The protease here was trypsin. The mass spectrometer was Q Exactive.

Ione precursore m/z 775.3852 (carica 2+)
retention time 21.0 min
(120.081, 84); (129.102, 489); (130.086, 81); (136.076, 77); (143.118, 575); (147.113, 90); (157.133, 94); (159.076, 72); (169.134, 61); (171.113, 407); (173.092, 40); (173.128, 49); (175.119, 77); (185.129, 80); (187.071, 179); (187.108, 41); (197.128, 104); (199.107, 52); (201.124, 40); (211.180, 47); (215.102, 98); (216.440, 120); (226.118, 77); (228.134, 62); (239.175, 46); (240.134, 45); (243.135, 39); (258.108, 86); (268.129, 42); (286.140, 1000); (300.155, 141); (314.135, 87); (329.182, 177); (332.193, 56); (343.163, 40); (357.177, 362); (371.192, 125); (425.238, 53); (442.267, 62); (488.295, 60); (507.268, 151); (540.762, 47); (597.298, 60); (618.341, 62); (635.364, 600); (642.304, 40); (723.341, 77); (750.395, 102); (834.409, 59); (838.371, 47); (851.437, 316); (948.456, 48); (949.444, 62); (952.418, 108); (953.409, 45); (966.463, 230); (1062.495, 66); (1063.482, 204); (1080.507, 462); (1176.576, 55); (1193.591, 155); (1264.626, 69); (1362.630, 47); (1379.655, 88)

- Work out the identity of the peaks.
  y1 +K	147.11
y3 +GQ	332.19
y4 +R	488.30
y5 +F	635.36
y6 +D	750.40
y7 +T	851.44
y8 +D	966.46
y9 +N	1080.51
y9²⁺	540.76
y10 +L	1193.59
y10²⁺	597.30
y11 +A	1264.63
y12 +D	1379.66
b2 +AV	171.11
b3 +D	286.14
b4 +A	357.18
y1-H2O	129.10
y1-NH3	130.09
y5-NH3	618.34
y7-NH3	834.41
y8-H2O	948.46
y8-NH3	949.44
y9-H2O	1062.50
y9-NH3	1063.48
y12-NH3	1362.63
b3-H2O	268.13
a2	143.12
a4	329.18
AL-CO internal	157.13
DA-CO internal	159.08
AL internal	185.13
DA internal	187.07
VD-CO internal	187.11
VD internal	215.10
LN internal	228.13
DAL internal	300.16
LND internal	343.16
imm(F)	120.08

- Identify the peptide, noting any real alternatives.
  AVDALNDTDFRGQK - 99%